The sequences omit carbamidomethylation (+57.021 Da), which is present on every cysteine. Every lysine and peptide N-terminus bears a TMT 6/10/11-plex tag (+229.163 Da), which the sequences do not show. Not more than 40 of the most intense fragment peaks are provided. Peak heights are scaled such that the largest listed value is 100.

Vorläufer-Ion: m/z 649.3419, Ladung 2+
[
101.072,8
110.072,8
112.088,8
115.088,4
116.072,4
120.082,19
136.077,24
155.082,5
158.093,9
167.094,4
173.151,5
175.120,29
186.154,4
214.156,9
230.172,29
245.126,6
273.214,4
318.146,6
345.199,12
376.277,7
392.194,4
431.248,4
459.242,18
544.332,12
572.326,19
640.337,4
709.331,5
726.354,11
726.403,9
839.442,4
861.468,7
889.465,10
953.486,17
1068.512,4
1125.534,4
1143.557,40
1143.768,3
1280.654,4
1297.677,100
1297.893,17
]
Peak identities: {"112.09": "immonium R-NH3", "120.08": "immonium F", "136.08": "immonium Y", "155.08": "int PG", "158.09": "y1-NH3", "175.12": "y1", "230.17": "cleaved tag", "245.13": "y2-NH3", "318.15": "int PGY", "345.20": "b1", "392.19": "y3-NH3", "431.25": "a2", "459.24": "b2", "544.33": "a3", "572.33": "b3", "640.34": "p-H2O++", "709.33": "y6-NH3", "726.35": "y6", "726.40": "b5", "839.44": "y7", "861.47": "a6", "889.47": "b6", "953.49": "y8", "1297.68": "p"}
Candidate: DNLPGYFSR
Match probability: 99%
PTMs: only the fixed ones
Monoisotopic mass: 1296.6665 Da
Precursor mass error: +2.1 ppm
Explained intensity: 74%
Cleavages seen: 6 of 8
Protein: Class I SAM-dependent methyltransferase (H16_A2803, Q0K7Y9)
Position in protein: 255-263
Neutral mass: 1296.669 Da
Residues the ladder does not order: P4-G5, F7-S8

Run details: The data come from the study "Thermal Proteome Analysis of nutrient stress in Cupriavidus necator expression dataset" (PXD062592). The biological material was derived from Cupriavidus necator H16. Sample details: strain: H16; material: cells. The protease here was trypsin. Measured on Q Exactive. The peak lists were processed by MaxQuant, which moves fragments of known charge to their 1+ m/z.